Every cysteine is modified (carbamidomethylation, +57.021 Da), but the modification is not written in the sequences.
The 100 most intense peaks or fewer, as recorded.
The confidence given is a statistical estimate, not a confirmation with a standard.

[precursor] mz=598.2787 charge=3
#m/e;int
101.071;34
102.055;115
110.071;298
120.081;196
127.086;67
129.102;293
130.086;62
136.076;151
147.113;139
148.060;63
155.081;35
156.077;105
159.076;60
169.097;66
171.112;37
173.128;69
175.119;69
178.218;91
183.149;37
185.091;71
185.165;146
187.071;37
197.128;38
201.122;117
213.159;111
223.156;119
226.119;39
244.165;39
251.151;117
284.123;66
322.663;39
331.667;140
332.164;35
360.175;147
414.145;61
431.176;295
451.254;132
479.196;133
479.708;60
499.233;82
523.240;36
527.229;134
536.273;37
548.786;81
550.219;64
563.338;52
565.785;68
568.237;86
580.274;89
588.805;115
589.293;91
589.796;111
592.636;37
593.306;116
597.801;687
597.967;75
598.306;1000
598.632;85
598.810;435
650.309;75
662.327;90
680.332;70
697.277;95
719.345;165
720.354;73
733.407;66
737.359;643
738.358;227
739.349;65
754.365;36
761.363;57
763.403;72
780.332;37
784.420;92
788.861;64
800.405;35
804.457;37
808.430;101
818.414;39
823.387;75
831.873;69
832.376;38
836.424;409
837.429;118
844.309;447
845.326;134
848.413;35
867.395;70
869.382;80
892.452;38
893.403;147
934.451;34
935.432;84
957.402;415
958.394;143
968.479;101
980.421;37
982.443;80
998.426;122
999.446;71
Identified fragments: immonium E at 102.055; immonium H at 110.071; int(PG-CO) at 127.086; y1 at 148.060; int(PG) at 155.081; int(GE-CO) at 159.076; int(VI-CO) at 185.165; int(GE) at 187.071; int(VI) at 213.159; a2 at 223.156; b2 at 251.151; int(PGE) at 284.123; b7-H2O^2 at 331.667; b7-H2O^2 iso1 at 332.164; b8-H2O^2 at 360.175; int(M(ox)EH) at 414.145; y4 at 431.176; y8^2 at 479.196; int(IM(ox)EH) at 527.229; b5 at 536.273; b11^2 at 548.786; y5-H2O at 550.219; y5 at 568.237; b6 at 593.306; b7-H2O at 662.327; b7 at 680.332; y6 at 697.277; b8-H2O at 719.345; b8-H2O iso1 at 720.354; b8 at 737.359; b8 iso1 at 738.358; b8 iso2 at 739.349; a9 at 808.430; b9-H2O at 818.414; b16^2 at 823.387; b9 at 836.424; b9 iso1 at 837.429; y7 at 844.309; y7 iso1 at 845.326; y8-CH4SO at 893.403; y8 at 957.402; y8 iso1 at 958.394
Peptide call: HILDGGSGVIM(ox)EHPGEE
Probability correct: 0.99
PTMs: oxidation on M11; Molecular formula: C75H117N21O28S; Calculated mass: 1791.8098 Da; Intensity explained: 49%; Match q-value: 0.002; Peptide ends: one end was not made by the enzyme

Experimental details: Sample details: run type: standard; material: synthetic tryptic peptide pool. MS2 spectra: HCD, acquired on Orbitrap Fusion ETD. Origin: chemical peptide synthesis.